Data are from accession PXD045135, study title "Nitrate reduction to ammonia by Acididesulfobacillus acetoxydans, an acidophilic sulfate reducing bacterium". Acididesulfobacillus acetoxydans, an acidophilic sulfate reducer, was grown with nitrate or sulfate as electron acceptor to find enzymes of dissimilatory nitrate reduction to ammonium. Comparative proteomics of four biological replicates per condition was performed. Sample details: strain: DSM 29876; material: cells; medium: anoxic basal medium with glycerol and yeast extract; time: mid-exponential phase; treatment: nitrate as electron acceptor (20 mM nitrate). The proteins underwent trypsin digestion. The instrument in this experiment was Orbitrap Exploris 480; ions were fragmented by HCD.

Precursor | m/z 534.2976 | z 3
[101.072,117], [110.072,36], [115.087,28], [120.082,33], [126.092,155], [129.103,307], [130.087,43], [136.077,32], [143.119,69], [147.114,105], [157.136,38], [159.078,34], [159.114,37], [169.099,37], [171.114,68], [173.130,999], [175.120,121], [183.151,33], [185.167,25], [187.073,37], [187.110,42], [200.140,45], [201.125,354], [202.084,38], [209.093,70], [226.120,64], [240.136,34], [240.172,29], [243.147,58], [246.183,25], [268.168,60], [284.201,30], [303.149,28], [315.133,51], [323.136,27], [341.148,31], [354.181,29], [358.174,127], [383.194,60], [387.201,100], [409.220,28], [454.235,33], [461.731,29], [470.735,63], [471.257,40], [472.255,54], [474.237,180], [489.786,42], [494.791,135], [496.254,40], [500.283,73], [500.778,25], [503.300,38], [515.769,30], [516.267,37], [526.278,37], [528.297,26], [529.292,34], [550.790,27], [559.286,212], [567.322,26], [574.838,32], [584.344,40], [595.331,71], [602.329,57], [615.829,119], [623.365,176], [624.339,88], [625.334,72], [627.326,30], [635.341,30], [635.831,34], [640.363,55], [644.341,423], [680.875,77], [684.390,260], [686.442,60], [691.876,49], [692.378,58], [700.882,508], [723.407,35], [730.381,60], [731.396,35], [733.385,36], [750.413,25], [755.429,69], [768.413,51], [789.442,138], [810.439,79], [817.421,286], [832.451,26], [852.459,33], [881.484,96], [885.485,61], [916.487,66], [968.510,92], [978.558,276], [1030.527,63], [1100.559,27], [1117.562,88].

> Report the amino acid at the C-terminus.
R, that is, arginine.

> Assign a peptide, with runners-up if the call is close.
TVLGLSNVSQKSPDR - confident

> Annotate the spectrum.
101.072  imm(Q)
143.119  int(LG-CO)
159.114  int(VS-CO)
169.099  int(VS-H2O)
171.114  int(LG)
173.130  a2+
175.120  y1+
187.110  int(VS)
201.125  b2+
202.084  int(SN)
284.201  int(LGL)
387.201  y3+
474.237  y4+
515.769  y9++
516.267  y9++ isotope
528.297  prec-H2O+++
559.286  y10++
602.329  y5+
615.829  y11++
635.341  y12-H2O++
635.831  y12-NH3++
644.341  y12++
691.876  y13-H2O++
692.378  y13-H2O++ isotope
700.882  y13++
730.381  y6+
750.413  y14++
817.421  y7+
916.487  y8+
1030.527  y9+
1117.562  y10+

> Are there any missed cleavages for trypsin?
Missed after K11; count 1.

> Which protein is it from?
Dihydropteroate synthase, DHPS (DEACI_1300, A0A8S0XC08), residues 195 to 209.